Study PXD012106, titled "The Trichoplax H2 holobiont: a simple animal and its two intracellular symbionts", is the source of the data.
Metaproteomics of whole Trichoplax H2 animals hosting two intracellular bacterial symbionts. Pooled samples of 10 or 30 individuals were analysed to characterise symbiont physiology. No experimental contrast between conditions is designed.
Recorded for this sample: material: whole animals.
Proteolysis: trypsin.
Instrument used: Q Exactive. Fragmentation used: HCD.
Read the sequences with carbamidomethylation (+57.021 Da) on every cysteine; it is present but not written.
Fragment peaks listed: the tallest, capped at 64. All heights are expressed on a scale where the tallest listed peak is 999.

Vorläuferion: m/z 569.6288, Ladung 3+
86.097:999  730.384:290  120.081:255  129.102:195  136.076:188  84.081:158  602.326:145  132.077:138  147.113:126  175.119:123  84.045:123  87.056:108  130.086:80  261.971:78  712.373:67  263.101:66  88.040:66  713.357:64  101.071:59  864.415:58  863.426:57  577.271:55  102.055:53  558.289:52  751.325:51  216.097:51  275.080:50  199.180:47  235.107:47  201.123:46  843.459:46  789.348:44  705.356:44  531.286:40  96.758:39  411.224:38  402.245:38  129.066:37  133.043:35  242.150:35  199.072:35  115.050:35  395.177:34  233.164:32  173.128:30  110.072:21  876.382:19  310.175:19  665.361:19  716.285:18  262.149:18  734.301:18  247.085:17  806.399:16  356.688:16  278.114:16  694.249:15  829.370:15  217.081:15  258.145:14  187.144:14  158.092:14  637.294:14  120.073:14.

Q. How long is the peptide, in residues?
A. Peptide length = 14 residues.

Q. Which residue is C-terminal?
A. Arginine (R)

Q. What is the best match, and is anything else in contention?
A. EKSEYNIIQAENIR (secure)

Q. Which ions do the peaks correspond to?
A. immonium L/I 86.097, y6 730.384, immonium Y 136.076, immonium K-NH3 84.081, y5 602.326, y1 175.119, immonium E-H2O 84.045, immonium N 87.056, y6-H2O 712.373, y6-NH3 713.357, immonium Q 101.071, b7 864.415, a1 102.055, b6 751.325, y7 843.459, y4 531.286, y3 402.245, internal IQ 242.150, internal SE-H2O 199.072, b6-NH3 734.301, y6-H2O(2+) 356.688, internal YN 278.114, internal SE 217.081, b2 258.145, y1-NH3 158.092

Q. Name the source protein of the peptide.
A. F-BAR domain-containing protein (TRIADDRAFT_55951, B3RTJ9, Trichoplax adhaerens), residues 82 to 95.

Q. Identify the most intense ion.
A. Assignment for m/z 86.097: immonium L/I, i.e. the immonium ion of leucine or isoleucine.